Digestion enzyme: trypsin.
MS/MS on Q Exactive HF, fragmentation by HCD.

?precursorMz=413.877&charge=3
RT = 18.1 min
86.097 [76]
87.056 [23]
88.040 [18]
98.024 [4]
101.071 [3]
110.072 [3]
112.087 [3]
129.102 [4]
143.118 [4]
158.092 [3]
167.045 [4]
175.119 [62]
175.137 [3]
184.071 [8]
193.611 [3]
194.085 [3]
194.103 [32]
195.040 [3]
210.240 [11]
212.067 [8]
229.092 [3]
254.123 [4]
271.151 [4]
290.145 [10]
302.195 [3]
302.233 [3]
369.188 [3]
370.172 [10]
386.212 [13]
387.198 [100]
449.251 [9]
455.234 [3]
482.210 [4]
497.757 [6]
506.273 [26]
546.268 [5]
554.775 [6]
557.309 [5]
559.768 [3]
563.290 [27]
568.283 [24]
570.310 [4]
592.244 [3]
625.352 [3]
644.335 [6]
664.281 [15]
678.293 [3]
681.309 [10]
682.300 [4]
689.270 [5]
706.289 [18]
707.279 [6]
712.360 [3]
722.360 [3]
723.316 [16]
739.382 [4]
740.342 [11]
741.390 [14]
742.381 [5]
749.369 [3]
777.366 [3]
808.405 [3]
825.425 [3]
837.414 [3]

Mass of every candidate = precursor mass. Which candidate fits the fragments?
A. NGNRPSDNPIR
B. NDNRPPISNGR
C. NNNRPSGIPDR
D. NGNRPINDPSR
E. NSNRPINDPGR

Best fit: C
Series b and y, matched ions: 2 for A, 2 for B, 12 for C, 2 for D and 2 for E.

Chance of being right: 99%
Matched peaks: y1 175.119 | y2 290.145 | y3 387.198 | y3(2+) 194.103 | y5 557.309 | y6 644.335 | y7 741.390 | y8(2+) 449.251 | y9(2+) 506.273 | y10(2+) 563.290 | b2 229.092 | b7 740.342 | y1-17 158.092 | y3-18 369.188 | y3-17 370.172 | y9-17(2+) 497.757 | y10-17(2+) 554.775 | b2-17 212.067 | b4-17 482.210 | b7-17 723.316 | a1 87.056 | int NR 271.151 | int NRPS 455.234 | immonium L/I 86.097 | immonium D 88.040 | immonium R-17 112.087